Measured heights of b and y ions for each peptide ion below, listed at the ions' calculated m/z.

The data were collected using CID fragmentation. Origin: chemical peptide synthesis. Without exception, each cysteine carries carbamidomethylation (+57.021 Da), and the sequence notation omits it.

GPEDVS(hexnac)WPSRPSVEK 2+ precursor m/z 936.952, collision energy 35
276.155	2	y2
284.124	4	b3
399.151	15	b4
450.251	3	y8²⁺
462.256	2	y4
498.219	15	b5
543.291	3	y9²⁺
559.309	30	y5
657.802	1	b10²⁺
715.410	21	y6
737.880	36	y11²⁺
795.394	10	y12²⁺
799.378	8	b13²⁺
802.442	6	y7
859.915	6	y13²⁺
863.900	3	b14²⁺
899.495	100	y8
908.442	9	y14²⁺
1085.574	36	y9
1314.596	19	b10
1375.685	14	y10
1474.754	6	y11
1597.749	10	b13
1726.792	1	b14

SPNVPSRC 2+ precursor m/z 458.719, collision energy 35
179.048	1	y1
185.092	3	b2
260.121	1	y4²⁺
299.135	5	b3
369.698	19	b7²⁺
398.203	51	b4
415.203	8	y7²⁺
422.182	2	y3
519.234	100	y4
618.303	6	y5
732.346	5	y6
738.389	2	b7

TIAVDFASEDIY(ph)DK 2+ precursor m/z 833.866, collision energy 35
262.140	6	y2
286.176	15	b3
385.245	13	b4
475.181	5	y7²⁺
500.271	15	b5
505.169	44	y3
510.700	4	y8²⁺
584.234	19	y9²⁺
618.253	12	y4
641.747	10	y10²⁺
647.340	20	b6
691.282	8	y11²⁺
718.377	31	b7
726.800	40	y12²⁺
733.280	55	y5
783.342	21	y13²⁺
805.409	100	b8
862.323	19	y6
934.452	12	b9
949.355	90	y7
1020.392	59	y8
1049.479	14	b10
1162.563	23	b11
1167.461	51	y9
1282.488	74	y10
1381.556	29	y11
1405.592	10	b12
1452.593	34	y12
1520.619	16	b13